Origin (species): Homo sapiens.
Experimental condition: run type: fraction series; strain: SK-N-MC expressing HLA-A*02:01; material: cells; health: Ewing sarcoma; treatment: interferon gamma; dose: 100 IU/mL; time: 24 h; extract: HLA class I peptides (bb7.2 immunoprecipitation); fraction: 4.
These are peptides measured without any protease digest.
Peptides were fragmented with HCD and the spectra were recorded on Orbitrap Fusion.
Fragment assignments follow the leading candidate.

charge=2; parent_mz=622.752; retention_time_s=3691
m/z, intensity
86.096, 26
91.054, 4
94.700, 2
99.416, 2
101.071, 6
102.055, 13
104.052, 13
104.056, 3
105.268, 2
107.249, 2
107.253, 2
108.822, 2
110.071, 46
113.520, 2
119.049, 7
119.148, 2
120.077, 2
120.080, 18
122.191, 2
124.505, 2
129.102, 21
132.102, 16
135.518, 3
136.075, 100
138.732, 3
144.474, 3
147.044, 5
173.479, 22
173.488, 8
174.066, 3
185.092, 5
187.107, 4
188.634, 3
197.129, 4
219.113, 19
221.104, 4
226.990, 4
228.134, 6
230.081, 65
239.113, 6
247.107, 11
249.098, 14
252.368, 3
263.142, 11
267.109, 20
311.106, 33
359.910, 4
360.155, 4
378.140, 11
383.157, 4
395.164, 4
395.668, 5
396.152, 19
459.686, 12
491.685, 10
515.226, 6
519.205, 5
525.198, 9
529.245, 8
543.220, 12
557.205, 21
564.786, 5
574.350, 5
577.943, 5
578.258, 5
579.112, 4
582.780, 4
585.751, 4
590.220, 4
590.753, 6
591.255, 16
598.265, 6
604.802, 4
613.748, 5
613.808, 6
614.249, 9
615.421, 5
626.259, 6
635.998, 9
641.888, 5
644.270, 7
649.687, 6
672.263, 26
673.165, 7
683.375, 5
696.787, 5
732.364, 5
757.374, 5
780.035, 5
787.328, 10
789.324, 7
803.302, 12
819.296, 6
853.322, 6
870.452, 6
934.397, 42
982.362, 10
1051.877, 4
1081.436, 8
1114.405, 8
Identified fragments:
132.102: y1+
263.142: y2+
529.245: y4+
787.328: y6+
934.397: y7+
1081.436: y8+
311.106: b2+
853.322: b6+
982.362: b7+
491.685: b7++
557.205: b8++
247.107: b2-CH4SO+
789.324: b6-CH4SO+
590.753: precursor-CH4SO++
613.748: precursor-H2O++
378.140: internal EEH-H2O
396.152: internal EEH
525.198: internal EEHE
543.220: internal FEEH
86.096: immonium L/I
102.055: immonium E
104.052: immonium M
110.071: immonium H
120.080: immonium F
136.075: immonium Y
ID: YM[Oxidation]FEEHEMI
ID confidence: 99%
Other possibilities: none in contention
Calculated monoisotopic mass: 1243.4889 Da | Explained intensity: 48% | Bonds covered: 7 of 8 | Protein: Protein unc-45 homolog A (UNC45A, Q9H3U1) | Position in protein: 783-791 | Protein's organism: Homo sapiens | Observed mass: 1243.489 Da | Residues whose order the peaks leave open: none